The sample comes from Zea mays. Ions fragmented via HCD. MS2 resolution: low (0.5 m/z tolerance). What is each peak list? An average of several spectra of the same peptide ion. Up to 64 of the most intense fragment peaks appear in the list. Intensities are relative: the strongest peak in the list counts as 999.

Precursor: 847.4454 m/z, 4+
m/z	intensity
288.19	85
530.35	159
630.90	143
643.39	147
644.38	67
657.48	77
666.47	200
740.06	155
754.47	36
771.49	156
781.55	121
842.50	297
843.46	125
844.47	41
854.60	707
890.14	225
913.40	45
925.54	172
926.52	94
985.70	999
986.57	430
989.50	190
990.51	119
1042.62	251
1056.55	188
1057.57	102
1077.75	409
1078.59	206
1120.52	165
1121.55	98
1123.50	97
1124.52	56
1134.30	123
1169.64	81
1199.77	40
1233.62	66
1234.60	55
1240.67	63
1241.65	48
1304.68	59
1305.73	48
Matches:
1. STRPEGDLGPLHAFTAGVYIALMM(+15.99)AQIEILR, 95%
PTMs: oxidation on M24
Elemental formula: C151H244N40O44S2
Explained intensity: 72%
Bond coverage: 16 of 30
Annotation: 985.70 is b19^2, 854.60 is b17^2, 1077.75 is b21^2, 842.50 is y7, 666.47 is b13^2, 989.50 is y8, 1120.52 is y9, 530.35 is y4, 771.49 is y6, 740.06 is b14^2, 643.39 is y5, 630.90 is b12^2, 843.46 is y7 M+1, 1134.30 is b22^2, 781.55 is b15-H2O^2, 990.51 is y8 M+1, 1121.55 is y9 M+1, 1123.50 is b11, 288.19 is y2, 644.38 is y5 M+1, 1233.62 is y10, 1304.68 is y11, 1124.52 is b11 M+1, 1234.60 is y10 M+1, 1305.73 is y11 M+1, 913.40 is b9, 1199.77 is b23^2, 754.47 is y6-NH3